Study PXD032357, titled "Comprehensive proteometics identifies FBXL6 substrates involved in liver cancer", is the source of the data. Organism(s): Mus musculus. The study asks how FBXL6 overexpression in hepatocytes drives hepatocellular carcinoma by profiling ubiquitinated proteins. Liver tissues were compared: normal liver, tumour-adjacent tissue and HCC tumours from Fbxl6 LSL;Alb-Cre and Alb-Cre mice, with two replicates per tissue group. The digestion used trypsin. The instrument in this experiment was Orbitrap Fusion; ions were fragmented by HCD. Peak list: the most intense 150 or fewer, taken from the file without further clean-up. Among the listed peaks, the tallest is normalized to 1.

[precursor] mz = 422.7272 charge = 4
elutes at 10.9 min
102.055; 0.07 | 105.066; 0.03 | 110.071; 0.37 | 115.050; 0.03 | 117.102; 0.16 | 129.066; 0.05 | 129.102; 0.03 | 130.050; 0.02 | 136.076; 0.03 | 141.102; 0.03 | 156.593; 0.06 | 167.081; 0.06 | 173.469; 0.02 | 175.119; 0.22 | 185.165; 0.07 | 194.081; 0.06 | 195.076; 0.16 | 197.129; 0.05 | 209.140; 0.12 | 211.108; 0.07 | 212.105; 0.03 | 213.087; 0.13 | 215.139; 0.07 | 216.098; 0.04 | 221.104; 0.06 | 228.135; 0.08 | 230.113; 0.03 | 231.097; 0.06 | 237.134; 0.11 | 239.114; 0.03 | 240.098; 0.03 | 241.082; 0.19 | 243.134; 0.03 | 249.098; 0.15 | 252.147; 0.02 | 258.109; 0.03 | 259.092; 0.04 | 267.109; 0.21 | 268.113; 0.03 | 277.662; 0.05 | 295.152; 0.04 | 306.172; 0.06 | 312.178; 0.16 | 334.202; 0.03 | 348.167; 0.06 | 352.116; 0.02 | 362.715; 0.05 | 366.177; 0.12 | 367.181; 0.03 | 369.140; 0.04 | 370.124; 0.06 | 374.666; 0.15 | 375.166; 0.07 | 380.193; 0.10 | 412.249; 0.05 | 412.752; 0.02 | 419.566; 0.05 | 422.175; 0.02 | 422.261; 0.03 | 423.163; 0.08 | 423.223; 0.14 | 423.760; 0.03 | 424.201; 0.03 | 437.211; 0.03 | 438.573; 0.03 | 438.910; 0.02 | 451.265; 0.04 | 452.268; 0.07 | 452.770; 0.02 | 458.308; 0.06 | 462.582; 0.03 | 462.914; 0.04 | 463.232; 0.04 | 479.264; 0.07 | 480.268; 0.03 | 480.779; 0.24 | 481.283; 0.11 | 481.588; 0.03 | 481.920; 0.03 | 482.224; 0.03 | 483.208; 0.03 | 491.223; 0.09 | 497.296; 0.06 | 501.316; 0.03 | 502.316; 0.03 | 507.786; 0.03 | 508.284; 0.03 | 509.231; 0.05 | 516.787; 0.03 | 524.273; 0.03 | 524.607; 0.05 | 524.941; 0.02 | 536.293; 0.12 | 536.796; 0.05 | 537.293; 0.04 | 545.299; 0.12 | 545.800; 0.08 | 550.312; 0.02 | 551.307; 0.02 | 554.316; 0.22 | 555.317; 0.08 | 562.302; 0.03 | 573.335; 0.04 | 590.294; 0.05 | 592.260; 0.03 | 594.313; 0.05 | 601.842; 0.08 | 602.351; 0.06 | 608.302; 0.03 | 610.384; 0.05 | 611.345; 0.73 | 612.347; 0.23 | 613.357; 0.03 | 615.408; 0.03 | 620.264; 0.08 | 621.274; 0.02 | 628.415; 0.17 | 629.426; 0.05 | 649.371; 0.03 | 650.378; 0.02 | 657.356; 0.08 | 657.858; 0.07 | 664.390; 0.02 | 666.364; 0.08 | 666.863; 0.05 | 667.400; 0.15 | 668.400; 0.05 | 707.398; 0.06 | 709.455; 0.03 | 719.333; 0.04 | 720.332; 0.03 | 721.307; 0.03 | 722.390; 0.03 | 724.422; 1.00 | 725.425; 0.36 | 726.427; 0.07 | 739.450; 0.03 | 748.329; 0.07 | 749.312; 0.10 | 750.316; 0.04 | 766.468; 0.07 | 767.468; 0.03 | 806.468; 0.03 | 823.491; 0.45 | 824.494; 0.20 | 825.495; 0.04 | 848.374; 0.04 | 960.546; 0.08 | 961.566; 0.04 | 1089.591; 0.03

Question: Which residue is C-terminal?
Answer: R, that is, arginine.

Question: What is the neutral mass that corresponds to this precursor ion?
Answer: By the relation M = (m/z − 1.00728) × 4, M is 1686.880 Da.

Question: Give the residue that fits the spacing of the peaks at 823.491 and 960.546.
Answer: The gap comes to 137.055. The residue that fits is histidine (H), residue mass 137.059.

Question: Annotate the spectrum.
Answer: y1 at 175.119 | y2 at 312.178 | y2(2+) at 156.593 | y3 at 554.316 | y3(2+) at 277.662 | y4(2+) at 306.172 | y5 at 724.422 | y5(2+) at 362.715 | y6 at 823.491 | y6(2+) at 412.249 | y7 at 960.546 | y7(2+) at 480.779 | y8 at 1089.591 | y8(2+) at 545.299 | y9(2+) at 601.842 | y10(2+) at 666.364 | b2 at 228.135 | y2-17 at 295.152 | y4-17 at 594.313 | y5-17 at 707.398 | y6-17 at 806.468 | y8-18(2+) at 536.293 | y10-18(2+) at 657.356 | b2-17 at 211.108 | b7-17 at 848.374 | internal-HV-28 at 209.140 | internal-EI-28 at 215.139 | internal-QE-28 at 230.113 | internal-EE-28 at 231.097 | internal-HV at 237.134 | internal-EH-28 at 239.114 | internal-QE-18 at 240.098 | internal-EE-18 at 241.082 | internal-EI at 243.134 | internal-EH-18 at 249.098 | internal-QE at 258.109 | internal-EE at 259.092 | internal-EH at 267.109 | internal-EHV-18 at 348.167 | internal-EHV at 366.177 | internal-IEH at 380.193 | internal-IEHV at 479.264 | internal-IGK(gg)H at 550.312 | Imm-E at 102.055 | Imm-H at 110.071 | internal-EH M+1 at 268.113 | internal-EHV M+1 at 367.181 | y6(2+) M+1 at 412.752 | internal-IEHV M+1 at 480.268 | y7(2+) M+1 at 481.283 | y8-18(2+) M+1 at 536.796 | y8-18(2+) M+2 at 537.293 | y8(2+) M+1 at 545.800 | y3 M+1 at 555.317 | y10-18(2+) M+1 at 657.858 | y10(2+) M+1 at 666.863 | y5 M+1 at 725.425 | y5 M+2 at 726.427 | y6 M+1 at 824.494 | y6 M+2 at 825.495

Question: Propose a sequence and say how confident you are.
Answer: VQEEIEHVIGK(gg)HR
Reliability: 99%